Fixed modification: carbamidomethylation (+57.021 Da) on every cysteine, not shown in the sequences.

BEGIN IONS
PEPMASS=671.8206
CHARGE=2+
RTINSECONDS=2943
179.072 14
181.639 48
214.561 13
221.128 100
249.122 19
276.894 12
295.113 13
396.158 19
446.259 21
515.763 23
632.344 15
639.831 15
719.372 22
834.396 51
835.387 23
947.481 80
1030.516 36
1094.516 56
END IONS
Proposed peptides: {"TFM[+15.9949]IDSWGIEK": 0.99}
Formula: C61H91N13O19S | Share of listed intensity explained: 74% | Observed mass: 1341.627 Da | Order not shown by the fragments: T1-F2, G8-K11
Identified fragments:
a2	221.128
y8	947.481
y9	1094.516
y7	834.396
y9-CH4SO	1030.516
y6	719.372
y4	446.259
b3	396.158
b2	249.122
y5	632.344
FM[+15.9949] internal	295.113

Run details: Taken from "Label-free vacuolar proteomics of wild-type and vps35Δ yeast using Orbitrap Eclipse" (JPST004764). The biological material was derived from Saccharomyces cerevisiae. Conditions of this sample: strain: BY4741; material: isolated vacuoles; genotype: wild type; time: stationary phase. Proteins were proteolysed with trypsin. Acquisition: HCD on Orbitrap Eclipse.